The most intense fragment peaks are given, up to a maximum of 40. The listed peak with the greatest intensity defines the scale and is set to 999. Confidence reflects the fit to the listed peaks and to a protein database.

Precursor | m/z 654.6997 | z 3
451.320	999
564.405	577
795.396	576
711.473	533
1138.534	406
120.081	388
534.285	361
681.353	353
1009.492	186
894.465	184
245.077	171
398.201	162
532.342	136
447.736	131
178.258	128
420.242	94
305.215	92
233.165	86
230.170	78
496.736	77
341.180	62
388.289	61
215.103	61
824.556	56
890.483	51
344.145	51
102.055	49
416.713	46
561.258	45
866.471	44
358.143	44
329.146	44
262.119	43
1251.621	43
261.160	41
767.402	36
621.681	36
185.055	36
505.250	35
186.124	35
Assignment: (+304.21)-DNFNVDEIFLK(+304.21)
Assignment confidence: 0.99
Modifications: a TMTpro tag on the N-terminus and a TMTpro tag on K11; Theoretical neutral mass: 1961.0755 Da; Bonds covered: 10 of 10; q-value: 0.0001; From protein: Ras-related protein Rab-12 (Rab12, P35283); Position in protein: 188-198; Residues the ladder does not order: none
Ions assigned: y1 = 451.32 | y2 = 564.41 | y3 = 711.47 | y4 = 824.56 | b1 = 420.24 | b2 = 534.29 | b3 = 681.35 | b4 = 795.40 | b5 = 894.47 | b6 = 1009.49 | b7 = 1138.53 | b8 = 1251.62 | a4 = 767.40 | a5 = 866.47 | int VD = 215.10 | int IF-28 = 233.17 | int DE = 245.08 | int IF = 261.16 | int NF = 262.12 | int NVD = 329.15 | int VDE = 344.15 | E immonium = 102.06 | F immonium = 120.08 | cleaved tag = 305.22

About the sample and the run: Species sampled: Mus musculus. Sample details: material: heart. Proteolysis: trypsin. Measured on Orbitrap Fusion Lumos (HCD).